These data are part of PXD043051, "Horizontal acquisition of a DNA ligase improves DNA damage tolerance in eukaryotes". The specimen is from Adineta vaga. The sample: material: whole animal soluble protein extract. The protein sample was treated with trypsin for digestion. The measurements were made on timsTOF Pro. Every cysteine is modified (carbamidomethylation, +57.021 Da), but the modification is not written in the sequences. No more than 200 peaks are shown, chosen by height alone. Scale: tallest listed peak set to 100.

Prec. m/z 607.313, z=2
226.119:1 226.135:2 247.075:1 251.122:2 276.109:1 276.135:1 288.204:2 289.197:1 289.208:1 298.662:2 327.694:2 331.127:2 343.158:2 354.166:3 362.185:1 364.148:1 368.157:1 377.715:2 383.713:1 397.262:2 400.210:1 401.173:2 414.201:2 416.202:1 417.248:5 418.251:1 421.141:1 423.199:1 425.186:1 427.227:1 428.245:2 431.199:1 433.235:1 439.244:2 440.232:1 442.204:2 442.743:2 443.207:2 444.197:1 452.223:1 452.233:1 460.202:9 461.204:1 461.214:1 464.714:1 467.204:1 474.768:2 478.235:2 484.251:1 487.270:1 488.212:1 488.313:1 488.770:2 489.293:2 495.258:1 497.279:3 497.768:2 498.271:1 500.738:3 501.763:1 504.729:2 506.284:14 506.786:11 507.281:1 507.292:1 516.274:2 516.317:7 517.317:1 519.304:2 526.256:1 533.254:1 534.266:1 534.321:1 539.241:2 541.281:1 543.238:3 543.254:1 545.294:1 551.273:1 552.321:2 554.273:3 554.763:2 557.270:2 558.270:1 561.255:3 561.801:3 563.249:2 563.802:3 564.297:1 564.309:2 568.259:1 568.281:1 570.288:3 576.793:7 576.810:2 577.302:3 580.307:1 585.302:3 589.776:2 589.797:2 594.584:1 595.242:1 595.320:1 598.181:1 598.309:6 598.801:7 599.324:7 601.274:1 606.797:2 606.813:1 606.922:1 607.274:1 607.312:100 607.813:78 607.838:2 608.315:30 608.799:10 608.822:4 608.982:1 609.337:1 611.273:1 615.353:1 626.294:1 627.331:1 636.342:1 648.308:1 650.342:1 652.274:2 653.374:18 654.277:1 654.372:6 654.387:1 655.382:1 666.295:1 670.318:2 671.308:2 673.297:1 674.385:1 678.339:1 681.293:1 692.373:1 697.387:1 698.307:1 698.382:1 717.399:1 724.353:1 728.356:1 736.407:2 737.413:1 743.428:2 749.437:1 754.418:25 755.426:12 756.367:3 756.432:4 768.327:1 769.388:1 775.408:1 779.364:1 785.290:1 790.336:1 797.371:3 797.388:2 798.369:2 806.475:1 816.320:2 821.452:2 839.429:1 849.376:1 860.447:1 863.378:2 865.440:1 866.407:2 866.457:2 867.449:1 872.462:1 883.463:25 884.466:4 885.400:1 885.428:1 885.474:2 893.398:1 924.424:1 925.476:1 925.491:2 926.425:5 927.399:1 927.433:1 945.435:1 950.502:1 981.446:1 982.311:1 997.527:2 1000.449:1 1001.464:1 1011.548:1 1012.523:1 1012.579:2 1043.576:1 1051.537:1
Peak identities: y2 = 288.20 | y2 iso1 = 289.21 | ETH internal = 368.16 | y6^2+ = 377.72 | y3 = 417.25 | y3 iso1 = 418.25 | y7-H2O^2+ = 433.24 | b4 = 460.20 | b4 iso1 = 461.20 | y8-H2O^2+ = 497.28 | y8-NH3^2+ = 497.77 | y8-NH3^2+ iso1 = 498.27 | y8^2+ = 506.28 | y8^2+ iso1 = 506.79 | y8^2+ iso2 = 507.29 | y4 = 516.32 | y4 iso1 = 517.32 | a5 = 533.25 | b5-H2O = 543.24 | b5 = 561.26 | y9^2+ = 563.80 | y9^2+ iso1 = 564.31 | p-H2O^2+ = 598.31 | p-NH3^2+ = 598.80 | p^2+ = 607.31 | p^2+ iso1 = 607.81 | p^2+ iso2 = 608.32 | p^2+ iso3 = 608.82 | y5-NH3 = 636.34 | y5 = 653.37 | y5 iso1 = 654.37 | a6 = 670.32 | b6-NH3 = 681.29 | b6 = 698.31 | y6-H2O = 736.41 | y6-H2O iso1 = 737.41 | y6 = 754.42 | y6 iso1 = 755.43 | y6 iso2 = 756.43 | a7 = 769.39 | b7-H2O = 779.36 | b7 = 797.37 | b7 iso1 = 798.37 | y7 = 883.46 | y7 iso1 = 884.47 | y7 iso2 = 885.47 | b8 = 926.43 | b8 iso1 = 927.43 | y8 = 1011.55
Assignment: SDKETHVEIR
Confidence: 99%
Molecular formula: C50H84N16O19
Calculated mass: 1212.6099 Da
Share of listed intensity explained: 65%
Bonds covered: 8 of 9
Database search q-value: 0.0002